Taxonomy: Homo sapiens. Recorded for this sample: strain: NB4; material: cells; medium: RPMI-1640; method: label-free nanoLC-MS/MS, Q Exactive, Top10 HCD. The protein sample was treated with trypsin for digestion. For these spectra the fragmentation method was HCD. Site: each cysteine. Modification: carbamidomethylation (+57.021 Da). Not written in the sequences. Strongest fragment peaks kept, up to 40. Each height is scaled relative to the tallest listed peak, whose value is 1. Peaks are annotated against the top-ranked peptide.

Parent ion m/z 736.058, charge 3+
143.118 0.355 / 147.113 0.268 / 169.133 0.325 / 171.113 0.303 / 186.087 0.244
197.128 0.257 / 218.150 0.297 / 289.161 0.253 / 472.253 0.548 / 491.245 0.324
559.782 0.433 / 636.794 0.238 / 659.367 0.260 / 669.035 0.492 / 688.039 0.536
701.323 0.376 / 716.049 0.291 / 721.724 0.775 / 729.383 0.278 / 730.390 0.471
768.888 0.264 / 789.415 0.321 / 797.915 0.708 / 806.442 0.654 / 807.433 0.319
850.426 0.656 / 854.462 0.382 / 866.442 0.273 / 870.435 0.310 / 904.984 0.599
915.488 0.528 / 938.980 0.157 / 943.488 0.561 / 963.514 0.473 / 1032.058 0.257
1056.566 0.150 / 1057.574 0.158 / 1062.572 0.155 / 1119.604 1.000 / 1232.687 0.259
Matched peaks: 797.915 [y14^2+], 850.426 [b8], 806.442 [y7], 904.984 [y16^2+], 943.488 [y8], 472.253 [y8^2+], 688.039 [y19^3+], 669.035 [y18^3+], 730.390 [p-17^3+], 854.462 [y15^2+], 789.415 [y7-17], 218.150 [y2], 729.383 [y13^2+], 147.113 [y1], 659.367 [y6], 1057.574 [y9 13C], 1056.566 [y9]
Best hit: (+43.01)-TGPVTLHTQTAIHFAEQIAK, near certain
Elemental formula: C98H156N28O30 | Calculated monoisotopic mass: 2205.1542 Da | Intensity explained: 47% | Protein match: RNA 3'-terminal phosphate cyclase (RTCA, O00442) | Location: 314-333